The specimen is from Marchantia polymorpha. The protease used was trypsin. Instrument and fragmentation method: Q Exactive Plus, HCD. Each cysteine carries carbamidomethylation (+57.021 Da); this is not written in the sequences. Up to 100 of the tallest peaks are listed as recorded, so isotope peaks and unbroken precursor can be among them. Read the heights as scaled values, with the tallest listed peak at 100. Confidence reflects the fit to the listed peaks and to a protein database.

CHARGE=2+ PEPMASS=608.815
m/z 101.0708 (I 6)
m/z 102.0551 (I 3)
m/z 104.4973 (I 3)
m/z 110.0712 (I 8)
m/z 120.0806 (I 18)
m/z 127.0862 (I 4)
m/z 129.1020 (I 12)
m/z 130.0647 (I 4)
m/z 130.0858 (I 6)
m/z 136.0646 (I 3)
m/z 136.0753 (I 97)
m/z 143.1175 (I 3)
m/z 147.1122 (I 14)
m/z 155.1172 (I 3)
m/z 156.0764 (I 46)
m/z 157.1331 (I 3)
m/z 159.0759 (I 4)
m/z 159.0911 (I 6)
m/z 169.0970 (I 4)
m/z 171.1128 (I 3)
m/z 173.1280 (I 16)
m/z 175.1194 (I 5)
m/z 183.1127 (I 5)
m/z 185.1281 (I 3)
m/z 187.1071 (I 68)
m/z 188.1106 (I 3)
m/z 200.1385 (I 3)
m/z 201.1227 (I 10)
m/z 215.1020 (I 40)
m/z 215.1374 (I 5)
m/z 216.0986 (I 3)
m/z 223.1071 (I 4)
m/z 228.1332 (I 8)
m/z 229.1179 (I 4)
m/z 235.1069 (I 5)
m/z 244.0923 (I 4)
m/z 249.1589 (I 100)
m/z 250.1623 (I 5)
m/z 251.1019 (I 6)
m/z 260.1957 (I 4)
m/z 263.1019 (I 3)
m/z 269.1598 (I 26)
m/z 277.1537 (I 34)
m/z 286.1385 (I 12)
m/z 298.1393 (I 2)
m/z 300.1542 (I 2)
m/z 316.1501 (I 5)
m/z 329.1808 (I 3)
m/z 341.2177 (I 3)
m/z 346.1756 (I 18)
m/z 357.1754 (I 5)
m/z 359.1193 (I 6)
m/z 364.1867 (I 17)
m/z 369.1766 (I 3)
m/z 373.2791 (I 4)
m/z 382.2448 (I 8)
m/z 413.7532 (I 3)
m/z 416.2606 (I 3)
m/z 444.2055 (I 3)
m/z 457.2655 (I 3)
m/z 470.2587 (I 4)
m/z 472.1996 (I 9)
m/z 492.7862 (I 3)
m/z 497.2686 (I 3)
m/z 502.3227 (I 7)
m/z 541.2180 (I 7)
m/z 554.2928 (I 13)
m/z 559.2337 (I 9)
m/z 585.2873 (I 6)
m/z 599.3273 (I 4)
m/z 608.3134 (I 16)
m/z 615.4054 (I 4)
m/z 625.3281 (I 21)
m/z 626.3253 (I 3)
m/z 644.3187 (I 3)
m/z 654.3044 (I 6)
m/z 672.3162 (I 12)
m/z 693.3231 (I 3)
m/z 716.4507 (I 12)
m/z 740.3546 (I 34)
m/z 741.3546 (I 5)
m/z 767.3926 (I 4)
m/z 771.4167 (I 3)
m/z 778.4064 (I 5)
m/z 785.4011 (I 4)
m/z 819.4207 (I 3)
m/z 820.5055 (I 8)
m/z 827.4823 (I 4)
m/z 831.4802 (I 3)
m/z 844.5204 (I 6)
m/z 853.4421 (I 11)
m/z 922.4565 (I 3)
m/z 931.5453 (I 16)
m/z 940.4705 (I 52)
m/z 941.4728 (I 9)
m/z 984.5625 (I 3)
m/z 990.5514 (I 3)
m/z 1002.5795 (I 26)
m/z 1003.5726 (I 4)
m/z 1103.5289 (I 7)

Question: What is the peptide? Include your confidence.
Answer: LYSLDAGDIIH (high, 99%)

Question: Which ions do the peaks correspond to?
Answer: 110.07 immonium H, 136.08 immonium Y, 156.08 y1, 173.13 internal SL-CO, 183.11 internal SL-H2O, 201.12 internal SL, 223.11 internal YS-CO, 229.12 internal LD, 244.09 internal DAG, 249.16 a2, 250.16 a2 M+1, 251.10 internal YS, 269.16 y2, 277.15 b2, 286.14 internal GDI, 298.14 internal SLD-H2O, 300.15 internal LDA, 316.15 internal SLD, 346.18 b3-H2O, 357.18 internal LDAG, 359.12 internal DAGD, 364.19 b3, 382.24 y3, 497.27 y4, 554.29 y5, 625.33 y6, 740.35 y7, 741.35 y7 M+1, 853.44 y8, 922.46 y9-H2O, 940.47 y9, 941.47 y9 M+1, 1103.53 y10

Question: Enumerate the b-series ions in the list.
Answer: b2 and b3.